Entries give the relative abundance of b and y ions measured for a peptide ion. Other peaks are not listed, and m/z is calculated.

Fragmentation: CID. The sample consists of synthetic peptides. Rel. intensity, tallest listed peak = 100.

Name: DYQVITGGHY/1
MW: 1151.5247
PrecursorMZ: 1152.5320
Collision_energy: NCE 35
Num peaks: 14
376.162 4 y3
407.156 8 b3
433.183 18 y4
506.225 14 b4
534.231 52 y5
619.309 9 b5
647.315 35 y6
720.356 8 b6
746.383 18 y7
777.378 4 b7
834.399 21 b8
874.442 6 y8
971.458 100 b9
1037.505 53 y9

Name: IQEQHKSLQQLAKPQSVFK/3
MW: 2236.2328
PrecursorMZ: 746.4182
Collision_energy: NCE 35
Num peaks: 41
242.150 5 b2
294.181 3 y2
371.193 3 b3
393.250 5 y3
417.248 3 y7 2+
480.282 5 y4
482.764 3 b8 2+
499.251 3 b4
509.308 3 y9 2+
546.793 6 b9 2+
573.338 3 y10 2+
608.340 10 y5
610.823 8 b10 2+
636.310 15 b5
637.367 16 y11 2+
667.365 23 b11 2+
693.909 15 y12 2+
702.883 44 b12 2+
705.393 55 y6
737.425 100 y13 2+
764.405 8 b6
766.931 8 b13 2+
801.472 18 y14 2+
815.457 3 b14 2+
833.488 19 y7
851.437 6 b7
870.002 18 y15 2+
879.487 10 b15 2+
904.525 74 y8
923.003 10 b16 2+
934.031 8 y16 2+
964.521 6 b8
972.537 24 b17 2+
998.552 50 y17 2+
1017.609 13 y9
1046.071 19 b18 2+
1062.582 2 y18 2+
1092.580 6 b9
1145.668 5 y10
1220.638 5 b10
1404.759 2 b12

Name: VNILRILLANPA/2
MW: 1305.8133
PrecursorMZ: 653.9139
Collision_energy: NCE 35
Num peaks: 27
187.108 15 y2
214.119 3 b2
301.151 29 y3
327.203 2 b3
355.240 2 b6 2+
372.188 12 y4
411.782 4 b7 2+
440.287 5 b4
468.324 7 b8 2+
485.272 27 y5
490.816 3 y9 2+
503.842 8 b9 2+
547.358 18 y10 2+
560.864 27 b10 2+
596.388 18 b5
598.356 9 y6
604.380 7 y11 2+
609.390 86 b11 2+
709.472 7 b6
711.440 4 y7
822.556 53 b7
867.541 8 y8
935.640 56 b8
980.625 9 y9
1006.677 81 b9
1093.709 6 y10
1120.720 100 b10

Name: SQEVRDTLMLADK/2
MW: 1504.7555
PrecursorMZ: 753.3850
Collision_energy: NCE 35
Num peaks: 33
216.098 3 b2
262.140 25 y2
333.177 35 y3
345.140 7 b3
358.172 1 b6 2+
396.220 6 y7 2+
408.696 3 b7 2+
444.209 3 b4
446.261 35 y4
465.238 13 b8 2+
530.758 13 b9 2+
531.784 4 y9 2+
577.301 26 y5
581.318 43 y10 2+
587.300 6 b10 2+
600.310 12 b5
622.819 100 b11 2+
645.840 7 y11 2+
680.332 16 b12 2+
690.385 29 y6
709.869 96 y12 2+
715.337 40 b6
791.433 25 y7
816.385 7 b7
906.460 12 y8
929.469 65 b8
1060.509 69 b9
1062.561 19 y9
1161.630 7 y10
1173.593 56 b10
1244.630 66 b11
1290.672 6 y11
1359.657 66 b12

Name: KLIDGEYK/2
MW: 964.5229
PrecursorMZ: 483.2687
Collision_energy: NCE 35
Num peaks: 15
147.113 5 y1
242.186 6 b2
310.176 100 y2
355.270 7 b3
410.216 1 b7 2+
419.221 3 y7 2+
439.219 3 y3
470.297 27 b4
496.240 37 y4
527.319 1 b5
611.267 25 y5
656.361 84 b6
724.351 76 y6
819.425 11 b7
837.435 83 y7